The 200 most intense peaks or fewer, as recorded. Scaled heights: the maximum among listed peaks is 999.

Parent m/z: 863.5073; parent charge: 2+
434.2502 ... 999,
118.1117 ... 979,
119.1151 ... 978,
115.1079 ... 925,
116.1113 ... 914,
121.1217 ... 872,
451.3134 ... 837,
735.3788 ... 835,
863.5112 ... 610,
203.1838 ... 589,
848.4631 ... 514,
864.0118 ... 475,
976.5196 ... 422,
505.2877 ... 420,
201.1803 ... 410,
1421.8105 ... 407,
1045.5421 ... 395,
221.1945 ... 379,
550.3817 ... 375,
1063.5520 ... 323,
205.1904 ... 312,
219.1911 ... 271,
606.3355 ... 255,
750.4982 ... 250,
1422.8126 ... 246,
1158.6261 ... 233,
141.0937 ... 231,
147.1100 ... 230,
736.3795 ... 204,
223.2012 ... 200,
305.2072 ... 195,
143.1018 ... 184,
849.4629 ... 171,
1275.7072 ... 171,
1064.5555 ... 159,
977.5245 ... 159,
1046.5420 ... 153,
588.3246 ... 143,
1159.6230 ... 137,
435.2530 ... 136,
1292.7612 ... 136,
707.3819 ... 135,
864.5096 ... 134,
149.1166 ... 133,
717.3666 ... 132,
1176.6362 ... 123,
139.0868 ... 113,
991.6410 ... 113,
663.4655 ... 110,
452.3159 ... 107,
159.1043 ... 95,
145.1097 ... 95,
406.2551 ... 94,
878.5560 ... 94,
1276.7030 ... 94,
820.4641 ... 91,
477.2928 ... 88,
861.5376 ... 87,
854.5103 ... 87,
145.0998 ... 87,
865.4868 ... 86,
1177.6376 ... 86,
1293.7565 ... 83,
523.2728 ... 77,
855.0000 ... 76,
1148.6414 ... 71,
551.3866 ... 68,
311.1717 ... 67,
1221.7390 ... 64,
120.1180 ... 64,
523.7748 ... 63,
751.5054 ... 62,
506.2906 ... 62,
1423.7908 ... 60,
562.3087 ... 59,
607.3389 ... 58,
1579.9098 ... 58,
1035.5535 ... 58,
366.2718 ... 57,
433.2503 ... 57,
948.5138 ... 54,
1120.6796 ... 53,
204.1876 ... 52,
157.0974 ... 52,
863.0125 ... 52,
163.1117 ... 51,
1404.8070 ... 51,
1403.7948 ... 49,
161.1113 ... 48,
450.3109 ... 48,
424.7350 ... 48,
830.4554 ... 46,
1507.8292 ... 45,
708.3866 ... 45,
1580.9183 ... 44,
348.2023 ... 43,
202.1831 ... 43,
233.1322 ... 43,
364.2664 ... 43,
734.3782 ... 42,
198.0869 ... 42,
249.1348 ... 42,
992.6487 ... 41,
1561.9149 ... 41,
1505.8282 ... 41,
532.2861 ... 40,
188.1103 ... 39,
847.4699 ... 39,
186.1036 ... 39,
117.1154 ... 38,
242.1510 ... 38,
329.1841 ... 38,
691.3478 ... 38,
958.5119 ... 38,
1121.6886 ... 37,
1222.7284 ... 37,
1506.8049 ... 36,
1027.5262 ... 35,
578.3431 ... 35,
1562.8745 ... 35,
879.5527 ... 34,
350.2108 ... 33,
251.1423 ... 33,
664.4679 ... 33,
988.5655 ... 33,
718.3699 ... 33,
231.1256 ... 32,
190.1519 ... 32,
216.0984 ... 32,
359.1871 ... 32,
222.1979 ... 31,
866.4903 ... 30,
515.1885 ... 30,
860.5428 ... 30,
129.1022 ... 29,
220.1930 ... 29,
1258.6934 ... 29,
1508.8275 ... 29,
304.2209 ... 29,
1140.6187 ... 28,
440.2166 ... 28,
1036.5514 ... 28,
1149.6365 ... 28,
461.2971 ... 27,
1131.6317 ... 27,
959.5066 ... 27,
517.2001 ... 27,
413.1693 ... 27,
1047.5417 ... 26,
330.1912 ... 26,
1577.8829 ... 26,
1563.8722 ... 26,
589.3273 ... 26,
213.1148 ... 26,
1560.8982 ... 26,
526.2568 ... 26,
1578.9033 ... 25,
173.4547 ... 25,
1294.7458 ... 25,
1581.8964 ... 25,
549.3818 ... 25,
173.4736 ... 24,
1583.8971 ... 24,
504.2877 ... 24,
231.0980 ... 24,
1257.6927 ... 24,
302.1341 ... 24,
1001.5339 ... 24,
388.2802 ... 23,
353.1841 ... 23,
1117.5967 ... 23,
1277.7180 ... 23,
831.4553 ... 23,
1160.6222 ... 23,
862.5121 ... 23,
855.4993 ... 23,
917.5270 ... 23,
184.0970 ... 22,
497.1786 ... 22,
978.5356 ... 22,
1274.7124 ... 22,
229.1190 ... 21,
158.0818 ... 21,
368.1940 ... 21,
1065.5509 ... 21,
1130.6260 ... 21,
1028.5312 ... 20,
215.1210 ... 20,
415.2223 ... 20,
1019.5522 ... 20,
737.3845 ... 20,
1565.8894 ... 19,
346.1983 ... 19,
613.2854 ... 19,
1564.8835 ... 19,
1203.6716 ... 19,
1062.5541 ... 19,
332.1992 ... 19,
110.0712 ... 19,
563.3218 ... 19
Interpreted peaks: b1 (434.25), reporter ion (118.11), reporter ion (119.12), reporter ion (115.11), reporter ion (116.11), reporter ion (121.12), y1 (451.31), b4 (735.38), precursor(2+) (863.51), b5 (848.46), precursor(2+) 13C (864.01), b6 (976.52), b2 (505.29), b7-18 (1045.54), y2 (550.38), b7 (1063.55), b3 (606.34), y4 (750.50), b8-18 (1158.63), b4 13C (736.38), b5 13C (849.46), b9 (1275.71), b7 13C (1064.56), b6 13C (977.52), b7-18 13C (1046.54), b3-18 (588.32), b8-18 13C (1159.62), b1 13C (435.25), y9 (1292.76), a4 (707.38), precursor(2+) 13C2 (864.51), b4-18 (717.37), b8 (1176.64), y6 (991.64), y3 (663.47), y1 13C (452.32), a1 (406.26), y5 (878.56), b9 13C (1276.70), a5 (820.46), a2 (477.29), y5-17 (861.54), precursor-18(2+) (854.51), b8 13C (1177.64), y9 13C (1293.76), precursor-17(2+) (855.00), a8 (1148.64), y2 13C (551.39), y8 (1221.74), reporter ion (120.12), y4 13C (751.51), b2 13C (506.29), b3 13C (607.34), a7 (1035.55), y7 (1120.68), b5-18 (830.46), a4 13C (708.39), int. QS-18 (198.09), y6 13C (992.65), reporter ion (117.12), b6-18 (958.51), y7 13C (1121.69), a3 (578.34), y5 13C (879.55), y3 13C (664.47), b4-18 13C (718.37), int. QS (216.10), y5-18 (860.54), b9-18 13C (1258.69), a7 13C (1036.55), a8 13C (1149.64), b6-18 13C (959.51), b7-18 13C2 (1047.54), b3-18 13C (589.33), int. TE (231.10), b9-18 (1257.69), int. ATE (302.13), b5-18 13C (831.46), b8-18 13C2 (1160.62), precursor-17(2+) 13C (855.50), b6 13C2 (978.54), b7 13C2 (1065.55), b4 13C2 (737.38)
Shortlist:
1. (+304.21)-EATELQSIVK(+304.21) (99%)
Modified residues: an iTRAQ 8-plex tag on the N-terminus and an iTRAQ 8-plex tag on K10
Theoretical neutral mass: 1725.0134 Da
Explained intensity: 68%
Bonds covered: 9 of 9
Measured neutral mass: 1725.000 Da
Order not fixed by the main ion series: none

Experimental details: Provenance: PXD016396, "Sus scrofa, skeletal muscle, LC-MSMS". The sample was sourced from Sus scrofa domesticus. Experimental condition: run type: fraction series; strain: Duroc x Landrace x Large White crossbred; material: longissimus dorsi skeletal muscle; multiplexed diets: control (1.31% lysine), lysine deficiency (0.83% lysine), lysine rescue, pooled reference; fraction: 10. Digest: trypsin. The mass spectrometer used was Orbitrap Fusion, with HCD as the fragmentation method.